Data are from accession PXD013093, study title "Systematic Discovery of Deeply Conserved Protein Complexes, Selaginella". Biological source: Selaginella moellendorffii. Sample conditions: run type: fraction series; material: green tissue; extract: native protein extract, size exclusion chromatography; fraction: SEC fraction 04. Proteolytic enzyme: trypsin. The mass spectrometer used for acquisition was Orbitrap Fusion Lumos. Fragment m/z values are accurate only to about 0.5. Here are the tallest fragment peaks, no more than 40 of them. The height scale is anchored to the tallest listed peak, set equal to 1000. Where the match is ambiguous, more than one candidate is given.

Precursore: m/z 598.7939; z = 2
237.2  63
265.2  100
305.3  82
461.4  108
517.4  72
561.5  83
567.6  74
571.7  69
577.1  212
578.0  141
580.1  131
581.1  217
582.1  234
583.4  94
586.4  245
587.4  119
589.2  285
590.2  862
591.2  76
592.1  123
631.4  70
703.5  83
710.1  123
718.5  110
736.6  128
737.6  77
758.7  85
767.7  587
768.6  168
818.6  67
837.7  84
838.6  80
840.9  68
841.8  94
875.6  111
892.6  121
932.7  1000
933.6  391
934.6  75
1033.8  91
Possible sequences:
1. YTGGDLEGVSAK: confident, 99%
PTMs: none; Bond coverage: 7 of 11; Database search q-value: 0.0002; Neutral mass: 1195.573 Da; Order not shown by the fragments: L6-E7, G8-V9, S10-K12
Peak annotations:
  305.3 y3
  461.4 y5
  703.5 y7
  818.6 y8
  875.6 y9
  932.7 y10
  1033.8 y11
  517.4 y11²⁺
  265.2 b2
  736.6 b7
  892.6 b9
  718.5 b7-H2O
  237.2 a2
  590.2 p-H2O²⁺
  737.6 b7 isotope
  933.6 y10 isotope